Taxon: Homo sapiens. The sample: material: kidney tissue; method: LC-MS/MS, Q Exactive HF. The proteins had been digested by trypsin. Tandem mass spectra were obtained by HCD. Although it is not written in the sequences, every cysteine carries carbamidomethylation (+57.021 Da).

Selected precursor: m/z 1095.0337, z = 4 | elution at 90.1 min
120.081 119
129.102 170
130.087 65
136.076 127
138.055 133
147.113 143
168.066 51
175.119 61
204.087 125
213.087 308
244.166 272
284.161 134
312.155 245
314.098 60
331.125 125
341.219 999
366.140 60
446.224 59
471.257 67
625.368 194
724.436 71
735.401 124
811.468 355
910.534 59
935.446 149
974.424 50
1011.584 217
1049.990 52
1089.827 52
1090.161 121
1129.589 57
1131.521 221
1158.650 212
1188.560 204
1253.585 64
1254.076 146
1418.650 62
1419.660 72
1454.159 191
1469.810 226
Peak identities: y1 +K at 147.113 | y2 +P at 244.166 | y3 +P at 341.219 | y6 +GNL at 625.368 | y7 +V at 724.436 | y8 +S at 811.468 | y9 +V at 910.534 | y10 +T at 1011.584 | y11 +F at 1158.650 | y14 +PDV at 1469.810 | y14^2 at 735.401 | b19^2 at 1049.990 | b20^2 +Y at 1131.521 | b22^2 +LM at 1253.585 | b25^2 +SQD at 1418.650 | b26^2 +A at 1454.159 | y1-H2O at 129.102 | y1-NH3 at 130.087 | PD internal at 213.087 | PDV internal at 312.155 | SQD internal at 331.125 | imm. F at 120.081 | imm. Y at 136.076 | b22^2 isotope at 1254.076
Peptide candidates:
- EKEEAQQEYLEAVTQGHGAYLMSQDAPDVFTVSVGNLPPK with an M+1 precursor, fairly high
Modifications: none | Chemical formula: C192H295N49O66S | Bond coverage: 14 of 39 | From protein: Protein mono-ADP-ribosyltransferase PARP4 (PARP4, Q9UKK3) | Location: 685-724 | Precursor neutral mass: 4376.106 Da (M+1 peak)